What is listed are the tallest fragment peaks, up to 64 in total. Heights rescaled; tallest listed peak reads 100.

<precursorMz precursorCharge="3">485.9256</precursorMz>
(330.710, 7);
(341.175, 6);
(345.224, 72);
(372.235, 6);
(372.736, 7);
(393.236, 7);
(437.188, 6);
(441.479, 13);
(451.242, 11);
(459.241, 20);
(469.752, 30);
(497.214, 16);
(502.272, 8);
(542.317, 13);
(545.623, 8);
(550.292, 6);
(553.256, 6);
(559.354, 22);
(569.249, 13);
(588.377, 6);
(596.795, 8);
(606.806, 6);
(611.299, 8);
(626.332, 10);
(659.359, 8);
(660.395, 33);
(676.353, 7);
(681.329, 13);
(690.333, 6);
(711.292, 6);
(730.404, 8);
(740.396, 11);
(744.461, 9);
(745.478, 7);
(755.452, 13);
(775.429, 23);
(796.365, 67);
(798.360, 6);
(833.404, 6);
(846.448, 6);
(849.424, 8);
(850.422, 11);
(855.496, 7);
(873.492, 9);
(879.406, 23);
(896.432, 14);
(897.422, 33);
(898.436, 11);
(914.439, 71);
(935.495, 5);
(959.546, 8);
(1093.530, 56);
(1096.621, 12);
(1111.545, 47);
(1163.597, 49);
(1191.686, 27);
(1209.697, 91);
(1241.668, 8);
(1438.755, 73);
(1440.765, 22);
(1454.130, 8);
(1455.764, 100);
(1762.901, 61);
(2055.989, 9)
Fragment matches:
330.710 y5^2
341.175 b6^2
345.224 y3
497.214 b4
559.354 y4
596.795 b10-H2O^2
660.395 y5
681.329 b6
775.429 y6
796.365 b7
879.406 b8-H2O
897.422 b8
959.546 y8
1093.530 b9-H2O
1096.621 y9
1111.545 b9
1191.686 y10-H2O
1209.697 y10
1455.764 p
Rank 1: DMIHIADTK[hydroxyisobutyryl]VAR [probable]
Modifications: hydroxyisobutyrylation on K9
Chemical formula: C62H106N18O20S
Share of listed intensity explained: 51%
Cleavages seen: 7 of 11
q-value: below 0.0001
Protein: Eukaryotic translation initiation factor 3 subunit L (Eif3l, Q8QZY1)
Location: 526-537
Protein's organism: Mus musculus
Observed mass: 1454.755 Da
Residues whose order the peaks leave open: D1-M2, I5-A6, V10-R12

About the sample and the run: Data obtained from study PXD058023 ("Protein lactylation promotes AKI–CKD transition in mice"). The material is from Mus musculus. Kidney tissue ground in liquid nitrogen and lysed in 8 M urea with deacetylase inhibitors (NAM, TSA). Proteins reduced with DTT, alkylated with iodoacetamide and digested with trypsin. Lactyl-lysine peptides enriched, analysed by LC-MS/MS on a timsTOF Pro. Recorded for this sample: material: kidney. The proteins had been digested by trypsin. MS used: timsTOF Pro. Peaks come from MaxQuant's processed lists, in which most multiply charged fragments are given as 1+.